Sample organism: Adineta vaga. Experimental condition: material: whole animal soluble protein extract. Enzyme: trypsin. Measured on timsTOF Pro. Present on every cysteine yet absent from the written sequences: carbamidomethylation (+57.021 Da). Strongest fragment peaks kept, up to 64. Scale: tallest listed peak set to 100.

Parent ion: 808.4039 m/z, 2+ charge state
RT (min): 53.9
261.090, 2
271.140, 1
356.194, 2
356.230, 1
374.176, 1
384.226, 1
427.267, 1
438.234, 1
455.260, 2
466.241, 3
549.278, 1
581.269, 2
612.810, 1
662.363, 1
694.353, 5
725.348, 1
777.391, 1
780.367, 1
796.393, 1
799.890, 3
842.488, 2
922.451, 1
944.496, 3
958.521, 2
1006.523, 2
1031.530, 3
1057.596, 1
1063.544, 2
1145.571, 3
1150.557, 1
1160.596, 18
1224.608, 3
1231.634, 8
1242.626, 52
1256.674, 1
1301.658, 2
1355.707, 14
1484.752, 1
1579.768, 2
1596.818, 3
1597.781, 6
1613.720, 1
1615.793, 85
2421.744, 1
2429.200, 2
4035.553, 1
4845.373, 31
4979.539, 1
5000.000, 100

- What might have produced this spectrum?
  MEIPNSHILDQYR - firm

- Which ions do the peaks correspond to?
  b2 261.09, b3 374.18, y3 466.24, PNSHI internal 549.28, y4 581.27, y10-18(2+) 612.81, PNSHIL internal 662.36, y5 694.35, prec-17(2+) 799.89, b8 922.45, y7 944.50, y8 1031.53, y9 1145.57, b10 1150.56, y10-18 1224.61, y10 1242.63, y11 1355.71, y12 1484.75, prec 1615.79

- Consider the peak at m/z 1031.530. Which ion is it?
  The ion at m/z 1031.530 is y8, corresponding to the last 8 residues (SHILDQYR), charge 1+.

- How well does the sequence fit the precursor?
  By calculation the m/z is 808.3985, which means an error of +6.7 ppm.

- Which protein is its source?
  Cystathionine beta-synthase (BJG266_LOCUS4466, A0A813RP61, Adineta steineri), residues 177 to 189; it is shared, with other genes numbering 5.